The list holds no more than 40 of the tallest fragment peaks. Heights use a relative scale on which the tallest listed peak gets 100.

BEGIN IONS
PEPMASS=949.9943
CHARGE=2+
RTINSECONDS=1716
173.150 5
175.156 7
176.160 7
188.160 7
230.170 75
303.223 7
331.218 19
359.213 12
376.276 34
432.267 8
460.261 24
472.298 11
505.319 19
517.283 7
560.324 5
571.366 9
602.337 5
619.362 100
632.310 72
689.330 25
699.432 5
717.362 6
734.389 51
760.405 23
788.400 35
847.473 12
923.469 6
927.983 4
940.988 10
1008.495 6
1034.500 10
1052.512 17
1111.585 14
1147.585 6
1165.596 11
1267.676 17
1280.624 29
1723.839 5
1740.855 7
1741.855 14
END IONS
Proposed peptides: {"[+229.1629]-TEGDGVYTLN[+0.9840]NEK[+229.1629]": "99%"}
Modified residues: a TMT 6/10/11-plex tag on the N-terminus, deamidation on N10 and a TMT 6/10/11-plex tag on K13; Calculated mass: 1897.9675 Da; Mass error: +3.5 ppm; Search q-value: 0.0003; Protein match: Haptoglobin (HP, P00738); Location: 119-131; Species: Homo sapiens; Order not shown by the fragments: Y7-T8
Interpreted peaks:
376.276  y1
505.319  y2
619.362  y3
734.389  y4
847.473  y5
1111.585  y7
1267.676  y9
331.218  b1
460.261  b2
517.283  b3
632.310  b4
689.330  b5
788.400  b6
1052.512  b8
1165.596  b9
1280.624  b10
602.337  y3-NH3
717.362  y4-NH3
1034.500  b8-H2O
1147.585  b9-H2O
303.223  a1
432.267  a2
760.405  a6
940.988  parent-H2O(2+)
230.170  tag ion

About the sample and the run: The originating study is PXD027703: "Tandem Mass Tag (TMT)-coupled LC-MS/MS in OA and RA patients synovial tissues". Source organism: Homo sapiens. Synovial tissue lysed in SDT buffer (SDS, Tris, DTT), trypsin digestion, TMT labelling, high pH reversed-phase fractionation into fractions, LC-MS/MS on Q Exactive. The sample: run type: fraction series; material: synovial tissue; mixed groups: rheumatoid arthritis pools and osteoarthritis pools; extract: high pH reversed-phase peptide fraction. The peptides come from proteins digested with trypsin. Acquisition: HCD on Q Exactive.